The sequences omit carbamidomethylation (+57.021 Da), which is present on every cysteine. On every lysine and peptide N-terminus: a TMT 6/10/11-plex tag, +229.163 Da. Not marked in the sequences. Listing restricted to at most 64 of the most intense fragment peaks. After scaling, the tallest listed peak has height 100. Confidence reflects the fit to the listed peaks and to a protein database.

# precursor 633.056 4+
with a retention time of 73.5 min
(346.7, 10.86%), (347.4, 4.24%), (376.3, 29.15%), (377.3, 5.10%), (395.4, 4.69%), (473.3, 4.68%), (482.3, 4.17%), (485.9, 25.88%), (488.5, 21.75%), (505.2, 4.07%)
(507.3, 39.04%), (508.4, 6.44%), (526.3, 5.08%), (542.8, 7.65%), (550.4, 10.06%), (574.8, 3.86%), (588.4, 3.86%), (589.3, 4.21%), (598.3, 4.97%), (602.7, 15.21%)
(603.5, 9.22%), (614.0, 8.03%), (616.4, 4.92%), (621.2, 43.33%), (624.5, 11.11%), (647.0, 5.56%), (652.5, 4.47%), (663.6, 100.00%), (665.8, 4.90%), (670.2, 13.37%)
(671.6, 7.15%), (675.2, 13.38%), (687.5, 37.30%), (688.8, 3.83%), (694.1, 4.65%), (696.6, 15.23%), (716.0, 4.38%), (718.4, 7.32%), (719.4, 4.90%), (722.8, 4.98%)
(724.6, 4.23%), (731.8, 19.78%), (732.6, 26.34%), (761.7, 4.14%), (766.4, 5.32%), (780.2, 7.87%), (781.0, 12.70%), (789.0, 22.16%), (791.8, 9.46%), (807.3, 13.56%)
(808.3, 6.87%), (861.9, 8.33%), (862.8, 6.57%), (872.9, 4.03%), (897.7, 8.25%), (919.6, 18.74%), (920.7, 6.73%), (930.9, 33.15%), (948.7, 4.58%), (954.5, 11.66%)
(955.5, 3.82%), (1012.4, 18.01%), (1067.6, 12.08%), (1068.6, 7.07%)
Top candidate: not identified

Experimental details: Species of origin: Homo sapiens. Sample details: material: cells (streptavidin-enriched proximity-labeled proteins); genotype: doxycycline-inducible AT1R-APEX overexpression; extract: biotin-streptavidin enrichment; method: TMT multiplexed labeling, Orbitrap. Protease used: trypsin. Fragmentation | CID. Expect fragment mass errors of up to 0.5 m/z.